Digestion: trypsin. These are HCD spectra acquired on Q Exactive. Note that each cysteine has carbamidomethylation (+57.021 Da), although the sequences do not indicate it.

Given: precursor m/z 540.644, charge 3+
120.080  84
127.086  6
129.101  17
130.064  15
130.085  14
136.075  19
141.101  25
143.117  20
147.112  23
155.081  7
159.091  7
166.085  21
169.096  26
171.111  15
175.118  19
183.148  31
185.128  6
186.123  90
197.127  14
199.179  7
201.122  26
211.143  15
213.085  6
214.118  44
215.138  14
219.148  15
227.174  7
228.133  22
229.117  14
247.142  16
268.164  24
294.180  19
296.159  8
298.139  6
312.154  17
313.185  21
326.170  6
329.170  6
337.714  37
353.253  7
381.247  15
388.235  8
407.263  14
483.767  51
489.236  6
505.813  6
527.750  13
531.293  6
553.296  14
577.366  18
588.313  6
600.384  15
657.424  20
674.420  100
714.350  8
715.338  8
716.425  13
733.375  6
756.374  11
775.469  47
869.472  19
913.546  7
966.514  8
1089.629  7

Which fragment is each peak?
147.112: y1, 294.180: y2, 407.263: y3, 577.366: y5, 674.420: y6, 337.714: y6^2, 775.469: y7, 388.235: y7^2, 1089.629: y11, 214.118: b2, 313.185: b3, 531.293: b5, 588.313: b6, 129.101: y1-18, 130.085: y1-17, 296.159: b3-17, 714.350: b8-18, 715.338: b8-17, 186.123: a2, 127.086: internal PG-28, 143.117: internal GI-28, 155.081: internal PG, 171.111: internal GI, 197.127: internal IT-18, 199.179: internal LL-28, 215.138: internal IT, 219.148: internal VF-28, 227.174: internal LL, 247.142: internal VF, 268.164: internal PGL, 381.247: internal PGLL, 120.080: F immonium

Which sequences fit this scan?
NVVFAGSGITPGLLFK
ID confidence: 99%